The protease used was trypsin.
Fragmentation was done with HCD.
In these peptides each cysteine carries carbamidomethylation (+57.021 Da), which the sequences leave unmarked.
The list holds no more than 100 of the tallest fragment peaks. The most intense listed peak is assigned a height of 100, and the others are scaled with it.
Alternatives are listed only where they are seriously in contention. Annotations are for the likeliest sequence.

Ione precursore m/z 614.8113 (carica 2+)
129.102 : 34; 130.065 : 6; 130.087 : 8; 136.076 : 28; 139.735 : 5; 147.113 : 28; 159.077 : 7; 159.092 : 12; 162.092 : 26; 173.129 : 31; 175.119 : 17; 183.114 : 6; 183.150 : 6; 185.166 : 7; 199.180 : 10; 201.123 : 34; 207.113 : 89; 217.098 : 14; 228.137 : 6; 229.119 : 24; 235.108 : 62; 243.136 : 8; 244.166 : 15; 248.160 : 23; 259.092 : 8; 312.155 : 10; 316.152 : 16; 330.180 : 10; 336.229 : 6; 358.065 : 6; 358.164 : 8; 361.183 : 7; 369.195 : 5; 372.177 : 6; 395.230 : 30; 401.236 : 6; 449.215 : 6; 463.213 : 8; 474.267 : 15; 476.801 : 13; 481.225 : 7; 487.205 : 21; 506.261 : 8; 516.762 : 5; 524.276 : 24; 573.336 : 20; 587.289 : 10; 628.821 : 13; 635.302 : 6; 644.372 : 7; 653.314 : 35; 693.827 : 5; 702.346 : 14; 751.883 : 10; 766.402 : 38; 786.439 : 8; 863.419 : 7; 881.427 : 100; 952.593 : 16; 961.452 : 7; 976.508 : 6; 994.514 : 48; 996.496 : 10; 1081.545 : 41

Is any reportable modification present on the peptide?
No, none.

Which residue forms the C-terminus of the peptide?
K, lysine.

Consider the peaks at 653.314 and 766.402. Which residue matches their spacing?
The gap is 113.088, which matches leucine or isoleucine (L/I), residue mass 113.084.

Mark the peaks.
147.113 y1, 248.160 y2, 395.230 y3, 524.276 y4, 653.314 y5, 766.402 y6, 881.427 y7, 994.514 y8, 1081.545 y9, 235.108 b2, 129.102 y1-H2O, 130.087 y1-NH3, 506.261 y4-H2O, 635.302 y5-H2O, 863.419 y7-H2O, 976.508 y8-H2O, 217.098 b2-H2O, 330.180 b3-H2O, 207.113 a2, 173.129 internal SI-CO, 183.114 internal SI-H2O, 201.123 internal SI, 229.119 internal ID, 243.136 internal IE, 259.092 internal EE, 316.152 internal SID, 358.164 internal DIE, 372.177 internal IEE, 487.205 internal DIEE

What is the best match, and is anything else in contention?
FSIDIEEFTK, 0.99

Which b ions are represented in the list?
b2.

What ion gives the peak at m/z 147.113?
Peak m/z 147.113 -> y1: the last residue (K), charge 1+.

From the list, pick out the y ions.
y1, y2, y3, y4, y5, y6, y7, y8 and y9.